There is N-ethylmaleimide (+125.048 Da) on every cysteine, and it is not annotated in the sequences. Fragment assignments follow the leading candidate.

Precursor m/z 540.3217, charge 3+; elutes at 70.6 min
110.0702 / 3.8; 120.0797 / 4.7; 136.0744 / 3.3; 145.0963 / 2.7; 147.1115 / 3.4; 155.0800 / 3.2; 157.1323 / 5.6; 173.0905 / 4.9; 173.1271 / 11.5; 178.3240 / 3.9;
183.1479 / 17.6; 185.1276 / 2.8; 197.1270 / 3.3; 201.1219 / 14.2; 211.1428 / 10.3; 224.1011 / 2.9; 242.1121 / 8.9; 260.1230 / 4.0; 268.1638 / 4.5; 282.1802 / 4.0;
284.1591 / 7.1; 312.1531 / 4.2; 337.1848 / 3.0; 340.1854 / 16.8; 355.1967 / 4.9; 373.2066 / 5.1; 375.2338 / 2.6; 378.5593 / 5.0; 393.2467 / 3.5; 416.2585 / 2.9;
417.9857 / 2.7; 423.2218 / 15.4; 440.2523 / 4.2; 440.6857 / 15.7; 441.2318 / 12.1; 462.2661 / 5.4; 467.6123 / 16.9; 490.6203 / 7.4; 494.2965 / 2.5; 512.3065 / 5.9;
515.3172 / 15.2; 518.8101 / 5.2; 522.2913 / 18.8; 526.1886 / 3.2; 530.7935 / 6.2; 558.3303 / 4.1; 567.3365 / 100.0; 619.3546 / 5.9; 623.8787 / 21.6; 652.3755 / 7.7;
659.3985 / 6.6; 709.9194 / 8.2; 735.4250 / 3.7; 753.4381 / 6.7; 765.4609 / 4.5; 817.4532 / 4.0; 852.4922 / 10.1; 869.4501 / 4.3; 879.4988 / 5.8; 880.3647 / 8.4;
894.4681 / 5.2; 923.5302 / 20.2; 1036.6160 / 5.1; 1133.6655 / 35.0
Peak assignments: 567.3365 = y11^2, 1133.6655 = y11, 623.8787 = y12^2, 923.5302 = y9, 183.1479 = int LP-CO, 515.3172 = y5, 201.1219 = b2, 173.1271 = a2, 211.1428 = int LP, 852.4922 = y8, 242.1121 = int STA-H2O, 709.9194 = y14^2, 652.3755 = y6, 284.1591 = b3-H2O, 753.4381 = y15^2, 659.3985 = y13^2, 619.3546 = int PLASLH, 157.1323 = int AL-CO, 462.2661 = y9^2, 518.8101 = y10^2, 373.2066 = b4, 1036.6160 = y10, 173.0905 = int TA, 355.1967 = b4-H2O, 765.4609 = y7, 558.3303 = y11-H2O^2, 260.1230 = int STA, 282.1802 = int ALP, 110.0702 = H immonium, 147.1115 = y1, 155.0800 = int TA-H2O, 185.1276 = int AL, 145.0963 = int TA-CO
Interpretation: LSTALPLASLHPLASK
Assignment confidence: 99%
Runners-up: none
Mods: none
Chemical formula: C74H127N19O21
Precursor mass error: -1.3 ppm
Share of listed intensity explained: 65%
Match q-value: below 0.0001
Neutral mass: 1617.943 Da
Order taken from the database: P12-S15

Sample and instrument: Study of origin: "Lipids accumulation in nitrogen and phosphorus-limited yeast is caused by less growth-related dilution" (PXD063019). Species in the dataset: Yarrowia lipolytica and Rhodotorula toruloides. Sample details: strain: IFO0880; material: cells; method: label-free data-dependent acquisition, Orbitrap Fusion Lumos. Proteolytic enzyme: trypsin. Fragmentation = HCD.